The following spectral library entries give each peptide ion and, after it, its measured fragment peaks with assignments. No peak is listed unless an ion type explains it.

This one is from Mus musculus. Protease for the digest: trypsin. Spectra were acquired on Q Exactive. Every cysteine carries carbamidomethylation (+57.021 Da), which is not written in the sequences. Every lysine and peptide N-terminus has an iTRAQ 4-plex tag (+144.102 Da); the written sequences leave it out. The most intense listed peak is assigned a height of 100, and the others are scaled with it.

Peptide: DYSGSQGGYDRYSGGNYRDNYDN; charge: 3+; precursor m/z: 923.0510
101.071 10 imm. Q
112.087 15 imm. R-17
133.061 6 y1
136.076 100 imm. Y
145.109 27 tag ion
230.078 11 y2-18
248.088 11 y2
260.136 90 b1
278.114 5 int(GGY)
393.139 5 y3-18
395.205 14 a2
423.199 15 b2
482.237 4 a3
492.220 14 b3-18
510.231 9 b3
549.242 4 b4-18
567.254 6 b4
626.287 4 a5
636.275 10 b5-18
654.286 5 b5
764.331 4 b6-18
782.342 9 b6
788.824 11 y13-17^2
789.325 14 y13-17^2 isotope
790.837 4 b13^2
797.343 5 y13^2
839.359 4 b7
879.361 12 b8-17
896.385 4 b8
1055.421 9 y8-18
1073.436 4 y8
1164.459 4 y21-17^2
1257.478 5 y11-17
1420.533 10 y12-17
ID confidence: firm, 99%

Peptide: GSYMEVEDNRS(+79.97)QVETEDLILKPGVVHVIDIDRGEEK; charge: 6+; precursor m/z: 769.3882
101.071 3 imm. Q
102.055 21 imm. E
104.053 7 imm. M
110.072 100 imm. H
136.076 6 imm. Y
145.109 11 tag ion
155.082 9 int(PG)
201.124 8 int(EV-28)
203.103 4 int(ET-28)
209.140 15 int(VH-28)
213.087 4 int(ET-18)
229.118 7 int(EV)
231.098 5 int(ET)
237.135 18 int(VH)
245.077 5 int(ED)
254.150 13 int(PGV)
289.163 7 b2
291.215 12 y1
336.203 3 int(VVH)
346.125 9 int(TED)
353.218 5 int(PGVV)
381.715 22 y5^2
386.288 7 int(LK)
402.248 4 y2-18
420.258 9 y2
424.232 11 a3
434.216 4 b3-18
452.227 24 b3
485.595 14 y11^3
490.277 8 int(PGVVH)
495.771 37 y7^2
499.374 6 int(ILK)
526.347 4 int(KPGV)
553.284 19 y8^2
555.272 7 a4
583.267 20 b4
589.348 5 int(PGVVHV)
603.001 3 y15^3
606.322 9 y4
609.826 54 y9^2
659.361 43 y10^2
663.299 4 b10^2
684.314 5 a5
693.732 10 y16^3
697.810 8 b11-98^2
712.309 35 b5
727.890 23 y11^2
731.426 11 y17^3
761.840 19 b12-98^2
762.422 6 y5
777.425 6 y12^2
811.376 19 b6
826.958 3 y13^2
855.468 3 y14^2
875.893 8 b14-98^2
903.995 27 y15^2
924.883 4 b14^2
940.419 5 b7
990.534 7 y7
1040.095 3 y16^2
1048.454 12 b17-98^2
1055.448 9 b8
1105.561 4 y8
1218.646 10 y9
1317.714 5 y10
ID confidence: firm, 99%